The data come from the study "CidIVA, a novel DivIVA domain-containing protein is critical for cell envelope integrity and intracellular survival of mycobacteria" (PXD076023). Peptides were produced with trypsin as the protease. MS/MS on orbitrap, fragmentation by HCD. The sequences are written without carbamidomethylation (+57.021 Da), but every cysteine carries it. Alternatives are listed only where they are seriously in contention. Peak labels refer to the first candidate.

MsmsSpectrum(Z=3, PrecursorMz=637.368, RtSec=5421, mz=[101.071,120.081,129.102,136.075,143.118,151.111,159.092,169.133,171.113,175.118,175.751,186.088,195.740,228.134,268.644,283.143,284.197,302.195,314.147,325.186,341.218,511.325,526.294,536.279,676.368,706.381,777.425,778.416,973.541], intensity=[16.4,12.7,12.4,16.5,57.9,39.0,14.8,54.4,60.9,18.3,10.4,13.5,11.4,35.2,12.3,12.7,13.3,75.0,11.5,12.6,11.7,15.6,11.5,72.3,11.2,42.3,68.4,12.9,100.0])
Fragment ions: y1 +R at 175.118 | y4 +PTY at 536.279 | y4^2+ at 268.644 | y5^2+ +I at 325.186 | y6 +G at 706.381 | y7 +A at 777.425 | y9 +PV at 973.541 | b2 +AV at 171.113 | b3 +L at 284.197 | b6 +AGV at 511.325 | a2 at 143.118 | internal-NA at 186.088 | internal-LN at 228.134 | internal-NAQ at 314.147 | internal-VLAG at 341.218 | immonium Q at 101.071 | immonium Y at 136.075
Plausible peptides:
- AVLAGVLNAQPVAGIPTYR: near certain
Mods: none
Cleavages seen: 9 of 18
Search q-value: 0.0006
Measured neutral mass: 1909.082 Da
Order not fixed by the main ion series: A1-V2, A4-V6, L7-Q10, P11-V12, P16-Y18